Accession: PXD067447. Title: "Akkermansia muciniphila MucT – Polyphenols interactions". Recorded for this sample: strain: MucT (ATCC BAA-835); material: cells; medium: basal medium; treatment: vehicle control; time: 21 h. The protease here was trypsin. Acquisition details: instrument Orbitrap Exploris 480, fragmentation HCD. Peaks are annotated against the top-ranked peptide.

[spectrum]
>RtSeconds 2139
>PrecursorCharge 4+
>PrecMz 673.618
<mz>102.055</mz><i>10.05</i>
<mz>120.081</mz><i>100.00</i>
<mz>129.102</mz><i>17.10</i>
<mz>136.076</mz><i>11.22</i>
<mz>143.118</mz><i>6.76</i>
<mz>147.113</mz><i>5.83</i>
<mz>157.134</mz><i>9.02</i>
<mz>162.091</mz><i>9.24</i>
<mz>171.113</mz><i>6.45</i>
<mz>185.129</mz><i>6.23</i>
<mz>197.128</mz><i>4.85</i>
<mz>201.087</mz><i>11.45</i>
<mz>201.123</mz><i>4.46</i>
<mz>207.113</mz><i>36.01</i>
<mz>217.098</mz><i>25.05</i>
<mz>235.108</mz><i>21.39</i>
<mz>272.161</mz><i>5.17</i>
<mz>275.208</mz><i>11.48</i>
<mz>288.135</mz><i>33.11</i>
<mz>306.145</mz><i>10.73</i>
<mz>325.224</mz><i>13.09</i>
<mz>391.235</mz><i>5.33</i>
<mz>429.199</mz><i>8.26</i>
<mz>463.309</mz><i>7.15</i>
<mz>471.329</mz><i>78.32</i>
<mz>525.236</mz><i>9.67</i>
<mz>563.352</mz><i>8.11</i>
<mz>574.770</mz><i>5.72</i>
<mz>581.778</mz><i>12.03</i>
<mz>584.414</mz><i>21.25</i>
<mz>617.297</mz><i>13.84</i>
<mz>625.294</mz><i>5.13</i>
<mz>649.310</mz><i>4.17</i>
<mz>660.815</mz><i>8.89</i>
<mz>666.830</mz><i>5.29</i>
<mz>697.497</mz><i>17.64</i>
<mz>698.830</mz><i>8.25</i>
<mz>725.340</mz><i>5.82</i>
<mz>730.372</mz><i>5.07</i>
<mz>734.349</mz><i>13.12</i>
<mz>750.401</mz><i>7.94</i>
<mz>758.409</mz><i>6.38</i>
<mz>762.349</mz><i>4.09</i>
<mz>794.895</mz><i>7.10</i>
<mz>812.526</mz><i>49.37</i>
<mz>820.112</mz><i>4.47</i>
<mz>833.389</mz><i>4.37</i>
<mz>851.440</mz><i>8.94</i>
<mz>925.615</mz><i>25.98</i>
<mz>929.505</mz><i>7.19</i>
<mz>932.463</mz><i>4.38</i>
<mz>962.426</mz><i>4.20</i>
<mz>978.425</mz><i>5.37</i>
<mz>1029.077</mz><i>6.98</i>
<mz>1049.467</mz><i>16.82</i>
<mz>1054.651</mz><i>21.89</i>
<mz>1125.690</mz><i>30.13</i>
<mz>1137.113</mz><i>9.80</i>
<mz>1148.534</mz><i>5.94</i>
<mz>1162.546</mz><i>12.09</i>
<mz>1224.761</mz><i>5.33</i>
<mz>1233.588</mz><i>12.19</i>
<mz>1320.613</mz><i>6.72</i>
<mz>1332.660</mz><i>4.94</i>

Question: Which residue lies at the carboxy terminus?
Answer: Lysine, symbol K.

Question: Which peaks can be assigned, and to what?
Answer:
147.113,y1
275.208,y2
471.329,y4
584.414,y5
697.497,y6
812.526,y7
925.615,y8
463.309,y8 2+
1054.651,y9
1125.690,y10
563.352,y10 2+
1224.761,y11
1029.077,y19 2+
1137.113,y21 2+
758.409,y21 3+
235.108,b2
306.145,b3
1162.546,b11
581.778,b11 2+
698.830,b13 2+
734.349,b14 2+
129.102,y1-H2O
217.098,b2-H2O
288.135,b3-H2O
617.297,b6-H2O
725.340,b14-H2O 2+
207.113,a2
143.118,int(AV-CO)
157.134,int(AL-CO)
171.113,int(AV)
185.129,int(AL)
197.128,int(PV)
201.087,int(EA)
201.123,int(LS)
272.161,int(SAL)
325.224,int(PVK)
429.199,int(AELD)
102.055,immonium E
120.081,immonium F
136.076,immonium Y

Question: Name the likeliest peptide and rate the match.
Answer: FSALSEAQGRDYAAVAELDIIPVKK [confident]

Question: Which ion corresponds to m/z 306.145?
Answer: m/z: 306.145 | Ion: b3 | Description: the first 3 residues (FSA), charge 1+